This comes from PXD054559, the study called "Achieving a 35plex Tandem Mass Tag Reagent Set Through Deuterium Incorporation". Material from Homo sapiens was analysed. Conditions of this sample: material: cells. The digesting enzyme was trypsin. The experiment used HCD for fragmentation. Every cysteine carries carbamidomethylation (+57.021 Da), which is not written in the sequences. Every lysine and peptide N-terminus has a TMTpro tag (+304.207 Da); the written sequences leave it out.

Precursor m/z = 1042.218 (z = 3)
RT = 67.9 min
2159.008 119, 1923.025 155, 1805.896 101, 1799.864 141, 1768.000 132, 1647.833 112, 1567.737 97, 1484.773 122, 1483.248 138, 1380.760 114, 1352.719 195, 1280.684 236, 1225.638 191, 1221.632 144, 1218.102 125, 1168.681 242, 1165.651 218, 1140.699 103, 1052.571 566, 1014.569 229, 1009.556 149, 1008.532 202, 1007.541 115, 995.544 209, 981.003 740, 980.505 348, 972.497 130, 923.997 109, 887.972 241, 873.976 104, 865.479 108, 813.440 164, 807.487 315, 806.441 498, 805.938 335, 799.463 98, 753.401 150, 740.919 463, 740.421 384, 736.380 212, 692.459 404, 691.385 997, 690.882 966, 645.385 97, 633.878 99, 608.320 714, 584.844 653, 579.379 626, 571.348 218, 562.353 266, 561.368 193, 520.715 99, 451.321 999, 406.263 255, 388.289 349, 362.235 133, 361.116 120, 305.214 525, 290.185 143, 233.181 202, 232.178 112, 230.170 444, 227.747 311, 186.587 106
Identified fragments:
451.321 y1
579.379 y2
692.459 y3
807.487 y4
995.544 y6
1052.571 y7
1165.651 y8
1280.684 y9
406.263 b1
608.320 b3
736.380 b4
1168.681 b5
584.844 b5^2+
1380.760 b7
690.882 b7^2+
740.421 b8^2+
805.938 b9^2+
980.505 b12^2+
561.368 y2-18
562.353 y2-17
361.116 internal GGMD
645.385 internal KPD
305.214 cleaved tag
691.385 b7^2+ 13C
740.919 b8^2+ 13C
806.441 b9^2+ 13C
981.003 b12^2+ 13C
Proposed peptide: TSDQKPDVMYADIGGMDIQK (confidence 99%)
Modifications: only the fixed ones; Formula: C117[13C]21H225N27[15N]6O43S2; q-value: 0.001; Protein: 26S proteasome regulatory subunit 6B (PSMC4, P43686); Precursor neutral mass: 3123.632 Da; Peptide ends: one end was not made by the enzyme; Order not fixed by the main ion series: S2-D3, P6-D7, Y10-A11, G15-M16